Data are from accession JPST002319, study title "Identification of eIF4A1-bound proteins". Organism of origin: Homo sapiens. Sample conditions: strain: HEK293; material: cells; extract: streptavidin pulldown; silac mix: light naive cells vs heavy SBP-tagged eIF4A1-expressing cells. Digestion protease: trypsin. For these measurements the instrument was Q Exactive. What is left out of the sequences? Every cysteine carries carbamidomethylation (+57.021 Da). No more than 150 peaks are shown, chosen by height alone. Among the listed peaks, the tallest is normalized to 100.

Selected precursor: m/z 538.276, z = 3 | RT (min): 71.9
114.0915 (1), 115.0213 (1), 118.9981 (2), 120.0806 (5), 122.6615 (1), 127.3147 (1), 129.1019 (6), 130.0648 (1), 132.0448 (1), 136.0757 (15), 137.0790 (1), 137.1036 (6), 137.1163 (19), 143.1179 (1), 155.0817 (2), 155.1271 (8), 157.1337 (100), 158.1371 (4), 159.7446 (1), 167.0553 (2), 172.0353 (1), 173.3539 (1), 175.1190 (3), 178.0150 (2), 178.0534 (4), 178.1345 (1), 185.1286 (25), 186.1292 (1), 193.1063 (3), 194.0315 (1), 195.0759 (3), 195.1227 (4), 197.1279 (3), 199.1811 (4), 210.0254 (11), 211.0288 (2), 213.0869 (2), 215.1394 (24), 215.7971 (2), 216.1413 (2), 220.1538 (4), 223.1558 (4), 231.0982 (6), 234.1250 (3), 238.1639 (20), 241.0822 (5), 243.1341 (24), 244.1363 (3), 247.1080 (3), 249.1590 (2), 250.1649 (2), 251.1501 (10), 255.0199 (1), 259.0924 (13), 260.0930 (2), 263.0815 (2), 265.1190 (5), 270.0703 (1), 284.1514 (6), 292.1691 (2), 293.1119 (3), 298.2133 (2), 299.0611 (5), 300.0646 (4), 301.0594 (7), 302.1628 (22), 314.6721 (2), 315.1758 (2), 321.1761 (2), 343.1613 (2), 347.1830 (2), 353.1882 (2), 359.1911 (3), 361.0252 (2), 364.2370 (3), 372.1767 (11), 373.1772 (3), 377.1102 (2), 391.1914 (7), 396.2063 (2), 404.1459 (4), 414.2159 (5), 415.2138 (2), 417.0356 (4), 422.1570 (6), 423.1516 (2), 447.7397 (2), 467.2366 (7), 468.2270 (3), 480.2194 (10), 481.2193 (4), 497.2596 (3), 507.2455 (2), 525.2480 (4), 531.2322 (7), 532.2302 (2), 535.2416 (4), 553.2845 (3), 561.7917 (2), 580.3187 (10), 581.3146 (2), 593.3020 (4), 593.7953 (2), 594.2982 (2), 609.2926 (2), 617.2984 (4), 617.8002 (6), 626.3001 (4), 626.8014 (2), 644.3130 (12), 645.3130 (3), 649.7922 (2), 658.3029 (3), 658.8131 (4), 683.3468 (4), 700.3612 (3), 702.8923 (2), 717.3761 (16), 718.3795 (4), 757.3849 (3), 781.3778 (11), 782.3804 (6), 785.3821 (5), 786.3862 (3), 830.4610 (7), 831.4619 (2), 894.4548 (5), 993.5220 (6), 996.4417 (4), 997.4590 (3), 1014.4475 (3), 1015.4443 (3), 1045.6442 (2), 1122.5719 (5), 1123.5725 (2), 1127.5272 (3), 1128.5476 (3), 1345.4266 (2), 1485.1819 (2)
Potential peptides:
  AIIEEYLHLNDM(ox)K(+8), very strong
Molecular formula: C65[13C]6H113N15[15N]2O23S | Monoisotopic mass: 1611.8058 Da | Bond coverage: 9 of 12 | Protein: Eukaryotic translation initiation factor 4 gamma 1 (EIF4G1, Q04637) | Measured neutral mass: 1611.806 Da
Assignments: imm(Y) at 136.0757; imm(Y) 13C at 137.0790; y1-18 at 137.1163; y1 at 155.1271; a2 at 157.1337; a2 13C at 158.1371; b2 at 185.1286; y2-64 at 238.1639; y2-18 at 284.1514; b3 at 298.2133; y2 at 302.1628; internal-LND at 343.1613; y6-64^2 at 359.1911; internal-LHL at 364.2370; internal-IEE at 372.1767; internal-IEE 13C at 373.1772; internal-NDM(ox) at 377.1102; y6^2 at 391.1914; internal-EEY-18 at 404.1459; internal-YLH at 414.2159; internal-EEY at 422.1570; y7^2 at 447.7397; y4-64 at 467.2366; internal-HLND at 480.2194; internal-HLND 13C at 481.2193; y4 at 531.2322; internal-IEEY at 535.2416; y9-64^2 at 561.7917; y5-64 at 580.3187; y9^2 at 593.7953; y9^2 13C at 594.2982; y5-18 at 626.3001; y5 at 644.3130; y5 13C at 645.3130; y10-17^2 at 649.7922; y10^2 at 658.3029; y6-64 at 717.3761; y6-64 13C at 718.3795; y6 at 781.3778; y6 13C at 782.3804; y7-64 at 830.4610; y7-64 13C at 831.4619; y7 at 894.4548; y8-64 at 993.5220; y9-64 at 1122.5719; y9-64 13C at 1123.5725